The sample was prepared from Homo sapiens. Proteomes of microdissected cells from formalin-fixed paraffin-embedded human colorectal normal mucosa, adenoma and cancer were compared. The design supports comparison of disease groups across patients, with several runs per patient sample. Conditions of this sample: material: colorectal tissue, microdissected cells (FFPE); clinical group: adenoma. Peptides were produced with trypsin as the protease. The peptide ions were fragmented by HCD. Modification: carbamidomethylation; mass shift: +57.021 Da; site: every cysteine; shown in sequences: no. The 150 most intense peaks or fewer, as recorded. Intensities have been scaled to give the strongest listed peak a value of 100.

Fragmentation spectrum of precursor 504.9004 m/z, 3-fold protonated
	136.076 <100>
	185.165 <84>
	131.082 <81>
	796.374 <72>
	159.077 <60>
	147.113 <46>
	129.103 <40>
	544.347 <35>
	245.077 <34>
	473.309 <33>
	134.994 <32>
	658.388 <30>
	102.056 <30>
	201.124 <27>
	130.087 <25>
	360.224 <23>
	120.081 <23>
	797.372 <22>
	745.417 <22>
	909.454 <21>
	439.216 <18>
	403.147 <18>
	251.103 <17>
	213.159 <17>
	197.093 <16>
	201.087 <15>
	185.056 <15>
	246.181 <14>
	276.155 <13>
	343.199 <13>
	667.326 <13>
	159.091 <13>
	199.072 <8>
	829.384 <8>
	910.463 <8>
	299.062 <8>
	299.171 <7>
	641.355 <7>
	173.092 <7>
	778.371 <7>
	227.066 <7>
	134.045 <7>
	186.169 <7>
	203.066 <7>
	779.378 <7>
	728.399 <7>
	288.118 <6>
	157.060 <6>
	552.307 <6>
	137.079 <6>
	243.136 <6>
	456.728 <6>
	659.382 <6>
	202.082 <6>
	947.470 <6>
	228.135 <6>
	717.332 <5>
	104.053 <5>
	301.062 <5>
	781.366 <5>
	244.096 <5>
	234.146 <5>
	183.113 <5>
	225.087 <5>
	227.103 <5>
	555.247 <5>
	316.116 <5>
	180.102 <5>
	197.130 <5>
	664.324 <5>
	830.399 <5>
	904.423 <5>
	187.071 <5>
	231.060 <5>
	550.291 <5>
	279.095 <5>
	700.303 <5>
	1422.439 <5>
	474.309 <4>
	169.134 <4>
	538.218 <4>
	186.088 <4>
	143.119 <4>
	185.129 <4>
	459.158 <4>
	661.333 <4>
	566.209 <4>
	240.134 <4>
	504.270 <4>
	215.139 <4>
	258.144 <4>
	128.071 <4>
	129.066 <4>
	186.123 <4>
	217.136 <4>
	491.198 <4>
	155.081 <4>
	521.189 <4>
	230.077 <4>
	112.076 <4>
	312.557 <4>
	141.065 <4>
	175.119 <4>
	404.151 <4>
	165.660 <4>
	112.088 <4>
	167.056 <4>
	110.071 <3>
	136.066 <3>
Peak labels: 102.056 = E immonium | 129.103 = y1-18 | 130.087 = y1-17 | 131.082 = a2 | 136.076 = Y immonium | 137.079 = Y immonium 13C | 141.065 = b2-18 | 147.113 = y1 | 159.077 = b2 | 246.181 = y2 | 288.118 = b3 | 299.171 = internal NAL | 316.116 = internal AED | 343.199 = y3-17 | 360.224 = y3 | 403.147 = b4 | 404.151 = b4 13C | 473.309 = y4 | 474.309 = y4 13C | 538.218 = a5 | 544.347 = y5 | 566.209 = b5 | 641.355 = y6-17 | 658.388 = y6 | 728.399 = y7-17 | 745.417 = y7 | 947.470 = y9
Candidate: SAEDYN[Deamidated]SSNALNVK
Estimated probability: 99%
Modified residues: deamidation on N6; Error: +3.6 ppm; Explained intensity: 45%; Source protein: Serine/threonine-protein kinase PAK 1 (PAK1, Q13153); Protein positions: 149-162; Precursor neutral mass: 1511.679 Da; Order not fixed by the main ion series: S1-A2, N6-S7